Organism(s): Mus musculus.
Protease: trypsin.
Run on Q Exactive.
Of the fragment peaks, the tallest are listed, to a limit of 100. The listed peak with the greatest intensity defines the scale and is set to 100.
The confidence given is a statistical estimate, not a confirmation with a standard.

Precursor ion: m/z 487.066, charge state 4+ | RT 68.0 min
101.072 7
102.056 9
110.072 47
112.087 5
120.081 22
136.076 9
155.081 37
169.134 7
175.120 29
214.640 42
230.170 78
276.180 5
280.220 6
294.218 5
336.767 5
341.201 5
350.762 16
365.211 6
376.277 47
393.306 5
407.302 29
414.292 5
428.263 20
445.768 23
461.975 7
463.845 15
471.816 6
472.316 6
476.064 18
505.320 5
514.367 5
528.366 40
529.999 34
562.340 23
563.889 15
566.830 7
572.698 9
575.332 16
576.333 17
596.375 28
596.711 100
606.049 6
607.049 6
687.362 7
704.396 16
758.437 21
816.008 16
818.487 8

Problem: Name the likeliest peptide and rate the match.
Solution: [TMT6plex]-K[TMT6plex]LLLEATRGEK[TMT6plex]
Match confidence: 0.99

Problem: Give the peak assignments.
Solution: y1+ = 376.277 | y2+ = 505.320 | y3+ = 562.340 | y6++ = 445.768 | y8++ = 566.830 | b1++ = 294.218 | b2++ = 350.762 | b3++ = 407.302 | b4++ = 463.845 | b5++ = 528.366 | b6++ = 563.889 | b8+++ = 461.975 | immonium E = 102.056 | immonium R-NH3 = 112.087 | tag ion = 230.170

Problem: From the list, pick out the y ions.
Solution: y1, y2, y3, y6 and y8.

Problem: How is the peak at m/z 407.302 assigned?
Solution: The ion b3++ gives the peak at m/z 407.302; it corresponds to the first 3 residues (KLL), charge 2+.